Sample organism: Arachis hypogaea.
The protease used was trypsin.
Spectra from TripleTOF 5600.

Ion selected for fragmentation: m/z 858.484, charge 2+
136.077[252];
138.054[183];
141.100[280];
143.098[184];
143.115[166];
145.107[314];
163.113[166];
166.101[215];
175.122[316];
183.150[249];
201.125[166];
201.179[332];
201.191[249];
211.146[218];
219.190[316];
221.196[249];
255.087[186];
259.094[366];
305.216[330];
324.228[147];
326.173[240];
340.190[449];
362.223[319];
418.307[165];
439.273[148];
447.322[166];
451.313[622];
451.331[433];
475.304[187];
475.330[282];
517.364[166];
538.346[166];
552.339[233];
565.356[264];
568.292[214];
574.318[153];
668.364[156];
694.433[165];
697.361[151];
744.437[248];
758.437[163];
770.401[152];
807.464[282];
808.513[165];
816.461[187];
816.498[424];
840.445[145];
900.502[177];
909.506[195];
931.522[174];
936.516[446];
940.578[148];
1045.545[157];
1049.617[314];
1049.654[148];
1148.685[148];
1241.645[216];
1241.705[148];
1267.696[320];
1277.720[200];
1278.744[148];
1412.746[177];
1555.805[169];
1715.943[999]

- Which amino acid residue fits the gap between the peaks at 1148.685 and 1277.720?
  Between the peaks lies a gap of 129.035, matching glutamate (E), for which the residue mass is 129.043.

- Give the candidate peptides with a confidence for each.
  {"DIPIEVLELENK(itraq8)": 0.99}

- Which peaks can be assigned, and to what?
  451.313 (y1) | 936.516 (y5) | 1049.617 (y6) | 565.356 (y2) | 744.437 (y10^2+) | 326.173 (b3) | 568.292 (b5) | 1277.720 (y8) | 909.506 (b8) | 201.125 (a2) | 1148.685 (y7)

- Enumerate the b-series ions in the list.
  b3, b5 and b8.

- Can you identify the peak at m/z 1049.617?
  m/z 1049.617 = y6; the last 6 residues (LELENK), charge 1+.

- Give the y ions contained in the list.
  y1, y2, y5, y6, y7, y8 and y10.

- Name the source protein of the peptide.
  Eukaryotic translation initiation factor 3 subunit B (Ahy_B10g104643, A0A444X619), residues 452 to 463; the same sequence is also encoded elsewhere (other genes: 1).